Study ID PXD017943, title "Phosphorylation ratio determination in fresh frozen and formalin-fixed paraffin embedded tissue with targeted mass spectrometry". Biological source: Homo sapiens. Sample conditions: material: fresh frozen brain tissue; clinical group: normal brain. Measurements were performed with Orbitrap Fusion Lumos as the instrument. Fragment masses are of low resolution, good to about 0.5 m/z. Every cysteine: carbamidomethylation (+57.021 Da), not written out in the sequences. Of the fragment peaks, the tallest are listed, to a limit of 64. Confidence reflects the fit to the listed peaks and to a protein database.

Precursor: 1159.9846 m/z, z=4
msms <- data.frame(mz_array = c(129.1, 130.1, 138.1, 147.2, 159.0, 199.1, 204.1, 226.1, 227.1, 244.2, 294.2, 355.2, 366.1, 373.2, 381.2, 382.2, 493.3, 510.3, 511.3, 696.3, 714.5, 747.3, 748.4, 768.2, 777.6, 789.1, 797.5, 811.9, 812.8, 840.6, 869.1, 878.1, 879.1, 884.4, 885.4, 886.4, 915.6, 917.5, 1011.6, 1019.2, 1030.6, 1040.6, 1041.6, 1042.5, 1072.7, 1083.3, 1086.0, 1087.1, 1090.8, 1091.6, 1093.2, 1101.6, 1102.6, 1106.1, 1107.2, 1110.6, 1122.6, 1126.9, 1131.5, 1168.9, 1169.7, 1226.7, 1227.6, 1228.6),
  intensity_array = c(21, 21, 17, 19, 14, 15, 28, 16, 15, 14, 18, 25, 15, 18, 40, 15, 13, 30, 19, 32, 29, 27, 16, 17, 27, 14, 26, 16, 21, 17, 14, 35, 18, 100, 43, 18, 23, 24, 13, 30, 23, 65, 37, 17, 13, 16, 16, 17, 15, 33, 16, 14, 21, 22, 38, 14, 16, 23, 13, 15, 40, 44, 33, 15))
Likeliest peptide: DKETGTDGILAGSQEHDPGQGSSS(+79.97)PEQAGS(+79.97)PTEGEGVSTWESFK 45% / DKETGTDGILAGSQEHDPGQGSS(+79.97)SPEQAGS(+79.97)PTEGEGVSTWESFK 10% / DKETGTDGILAGSQEHDPGQGS(+79.97)SSPEQAGS(+79.97)PTEGEGVSTWESFK 10% / DKETGTDGILAGSQEHDPGQGSS(+79.97)S(+79.97)PEQAGSPTEGEGVSTWESFK 5% / another sequence or form 30%
Ions assigned for the first candidate: y1-H2O 129.1, y1-NH3 130.1, y1 147.2, immonium W 159.0, b2-H2O 226.1, b2 244.2, y2 294.2, b3-H2O 355.2, b3 373.2, y3 381.2, y4-NH3 493.3, y4 510.3, y5 696.3, b7 747.3, b7 isotope 748.4, y14++ 777.6, y6 797.5, y16-H3PO4++ 840.6, b17++ 878.1, y7 884.4, y7 isotope 885.4, b9 917.5, b20++ 1019.2, b10 1030.6, y9 1040.6, y9 isotope 1041.6, b11 1101.6, y10 1169.7, y11 1226.7, y11 isotope 1227.6